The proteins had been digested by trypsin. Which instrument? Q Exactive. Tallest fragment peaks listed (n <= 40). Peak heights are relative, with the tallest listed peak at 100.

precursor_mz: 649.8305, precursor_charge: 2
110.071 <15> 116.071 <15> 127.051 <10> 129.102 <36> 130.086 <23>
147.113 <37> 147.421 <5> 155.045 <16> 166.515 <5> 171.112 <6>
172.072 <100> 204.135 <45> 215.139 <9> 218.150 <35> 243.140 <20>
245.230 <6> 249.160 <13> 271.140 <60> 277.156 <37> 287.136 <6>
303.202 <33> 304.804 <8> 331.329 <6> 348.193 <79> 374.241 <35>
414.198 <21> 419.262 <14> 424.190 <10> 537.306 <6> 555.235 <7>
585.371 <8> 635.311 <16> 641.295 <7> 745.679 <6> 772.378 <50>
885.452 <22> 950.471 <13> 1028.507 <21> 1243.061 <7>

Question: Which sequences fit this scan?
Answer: GNVE(me)IHTNAMAK - 0.90

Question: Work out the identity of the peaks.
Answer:
- H immonium, 110.071
- y1-H2O, 129.102
- y1-NH3, 130.086
- y1, 147.113
- b2-NH3, 155.045
- b2, 172.072
- y2, 218.150
- b3, 271.140
- int(TNA), 287.136
- b4, 414.198
- y6, 635.311
- y7, 772.378
- y8, 885.452
- b9, 950.471

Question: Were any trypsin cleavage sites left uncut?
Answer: Count: 0.

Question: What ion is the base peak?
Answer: The annotation at m/z 172.072 is b2, which stands for the first 2 residues (GN), charge 1+.